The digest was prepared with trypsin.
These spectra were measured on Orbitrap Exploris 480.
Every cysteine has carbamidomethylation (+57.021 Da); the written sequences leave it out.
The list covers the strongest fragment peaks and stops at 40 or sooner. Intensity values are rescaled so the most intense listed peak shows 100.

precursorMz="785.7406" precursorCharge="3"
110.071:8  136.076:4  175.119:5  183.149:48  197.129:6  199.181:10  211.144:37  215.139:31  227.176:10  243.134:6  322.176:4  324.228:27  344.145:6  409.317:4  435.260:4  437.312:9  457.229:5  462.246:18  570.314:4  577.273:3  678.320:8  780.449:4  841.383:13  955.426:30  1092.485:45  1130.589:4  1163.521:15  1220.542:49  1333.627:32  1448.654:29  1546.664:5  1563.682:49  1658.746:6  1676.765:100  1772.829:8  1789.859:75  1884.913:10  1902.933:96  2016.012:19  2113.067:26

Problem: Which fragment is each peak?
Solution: 1676.765: y14 | 1902.933: y16 | 1789.859: y15 | 1220.542: y10 | 1563.682: y13 | 183.149: internal IP-CO | 1092.485: y8 | 211.144: internal IP | 1333.627: y11 | 215.139: a2 | 955.426: y7 | 1448.654: y12 | 324.228: internal IPI | 2113.067: y18 | 2016.012: y17 | 462.246: y3 | 1163.521: y9 | 841.383: y6 | 199.181: internal IL-CO | 227.176: internal IL | 1884.913: y16-H2O | 437.312: internal IPIL | 110.071: imm H | 678.320: y5 | 1772.829: y15-NH3 | 243.134: b2 | 1658.746: y14-H2O | 344.145: internal LDD | 457.229: internal ILDD | 1546.664: y13-NH3 | 175.119: y1 | 435.260: b4-H2O | 136.076: imm Y | 322.176: b3-H2O | 577.273: y4

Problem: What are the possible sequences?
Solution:
- EIPILILDDLGAHNYTDWTR [0.99]

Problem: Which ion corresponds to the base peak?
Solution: The ion at m/z 1676.765 is y14, corresponding to the last 14 residues (LDDLGAHNYTDWTR), charge 1+.